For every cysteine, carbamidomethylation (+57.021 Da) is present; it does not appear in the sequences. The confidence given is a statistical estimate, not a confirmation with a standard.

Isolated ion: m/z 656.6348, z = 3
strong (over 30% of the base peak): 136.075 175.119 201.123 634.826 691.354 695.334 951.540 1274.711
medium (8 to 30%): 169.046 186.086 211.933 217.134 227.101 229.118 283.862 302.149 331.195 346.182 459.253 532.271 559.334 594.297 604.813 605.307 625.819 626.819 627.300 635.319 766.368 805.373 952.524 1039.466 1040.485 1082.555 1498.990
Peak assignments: immonium Y 136.075, a2 201.123, b2 229.118, y3 331.195, y5 532.271, y11 2+ 625.819, y6 695.334, y7 766.368
ID: DLDNMELIEEAYSNPSK (strong, 90%)
PTMs: none
Chemical formula: C83H130N20O33S
Matched intensity: 31%
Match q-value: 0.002
Protein: Protein mono-ADP-ribosyltransferase PARP12 (Parp12, Q8BZ20)
Location: 321-337
Taxon: Mus musculus

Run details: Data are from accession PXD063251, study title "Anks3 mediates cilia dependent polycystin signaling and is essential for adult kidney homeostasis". Material from Mus musculus was analysed. Sample details: strain: Pkd1 flox/flox; Pax8rtTA; TetOCre; material: primary kidney cell culture; extract: anti-Anks3 immunoprecipitate, 75 kDa gel band. The proteins had been digested by trypsin. Instrument for these spectra: Q Exactive Plus.